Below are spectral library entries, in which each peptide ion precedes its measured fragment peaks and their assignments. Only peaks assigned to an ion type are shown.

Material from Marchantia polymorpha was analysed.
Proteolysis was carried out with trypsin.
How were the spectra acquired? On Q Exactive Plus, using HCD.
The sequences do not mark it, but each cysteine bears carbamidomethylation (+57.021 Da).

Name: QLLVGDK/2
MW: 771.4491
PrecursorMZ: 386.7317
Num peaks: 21
101.071 9 a1
129.102 44 y1-H2O
130.086 33 y1-NH3
147.112 54 y1
185.164 15 internal LV-CO
213.160 8 internal LV
214.155 23 a2
224.138 26 b2-H2O
225.123 8 b2-NH3
242.150 6 b2
262.142 11 y2
266.160 12 y5(2+)
319.160 88 y3
337.224 16 b3-H2O
338.207 14 b3-NH3
377.725 100 precursor-H2O(2+)
418.228 60 y4
436.290 7 b4-H2O
531.313 51 y5
608.340 13 b6-H2O
644.398 8 y6
Conf.: confident, 99%

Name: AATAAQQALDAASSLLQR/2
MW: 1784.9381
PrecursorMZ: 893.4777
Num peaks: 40
101.071 13 imm(Q)
143.081 11 b2
173.092 12 internal AT
175.118 32 y1
200.102 11 internal AQ
226.118 29 b3-H2O
244.129 27 b3
257.124 11 internal QQ
271.138 11 internal AAQ
297.155 45 b4-H2O
303.176 16 y2
315.165 38 b4
328.159 12 internal AQQ
358.208 10 a5
368.191 29 b5-H2O
386.202 40 b5
399.197 7 internal AAQQ
416.260 21 y3
496.251 14 b6-H2O
497.238 7 b6-NH3
514.261 19 b6
529.346 11 y4
616.377 23 y5
624.306 10 b7-H2O
642.316 18 b7
691.869 9 y13-H2O(2+)
692.366 10 y13-NH3(2+)
695.345 14 b8-H2O
696.335 11 b8-NH3
703.409 44 y6
713.356 21 b8
774.448 39 y7
845.481 51 y8
960.509 90 y9
1073.591 82 y10
1144.628 100 y11
1255.665 17 y12-NH3
1272.688 73 y12
1400.744 40 y13
1471.783 27 y14
Conf.: confident, 99%

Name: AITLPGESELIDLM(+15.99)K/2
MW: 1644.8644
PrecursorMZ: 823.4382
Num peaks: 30
104.053 4 imm(M)
129.102 9 y1-H2O
130.087 5 y1-NH3
147.112 9 y1
157.133 30 a2
185.128 41 b2
187.071 4 internal GE
187.143 14 internal IT-CO
197.128 6 internal IT-H2O
215.139 9 internal IT
268.165 79 b3-H2O
284.122 8 internal PGE
286.175 77 b3
371.263 9 a4
381.249 36 b4-H2O
399.261 5 b4
407.231 7 y3
522.256 12 y4
592.316 16 y11-CH4SO(2+)
613.280 10 internal PGESEL
615.301 6 y11-H2O(2+)
624.311 80 y11(2+)
635.334 7 y5
680.850 10 y12(2+)
900.501 6 y8-CH4SO
964.494 11 y8
1150.554 11 y10
1183.619 47 y11-CH4SO
1229.593 7 y11-H2O
1247.614 100 y11
Conf.: confident, 99%

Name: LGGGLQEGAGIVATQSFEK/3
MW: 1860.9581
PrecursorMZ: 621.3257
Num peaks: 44
101.071 15 imm(Q)
102.055 8 imm(E)
120.081 41 imm(F)
129.102 24 y1-H2O
130.086 9 y1-NH3
143.118 35 a2
147.112 25 y1
171.112 23 b2
173.092 8 internal AT
200.139 6 a3
216.097 7 internal QS
228.134 6 b3
230.113 6 internal TQ
257.161 6 a4
258.144 7 y2-H2O
276.156 7 y2
285.156 11 b4
315.129 5 internal QEG
361.180 6 y6-H2O(2+)
370.180 6 y6(2+)
370.244 9 a5
396.697 12 y7-H2O(2+)
398.239 6 b5
423.224 11 y3
446.236 15 y8-H2O(2+)
510.255 31 y4
526.298 11 b6
638.313 21 y5
694.344 6 b8-H2O
712.356 8 b8
721.346 9 y6-H2O
739.360 64 y6
783.396 6 b9
792.383 18 y7-H2O
793.374 6 y7-NH3
810.396 100 y7
822.410 22 b10-H2O
823.398 11 b10-NH3
840.417 54 b10
891.452 14 y8-H2O
909.465 61 y8
925.504 7 a11
953.503 36 b11
1052.562 7 b12
Conf.: confident, 99%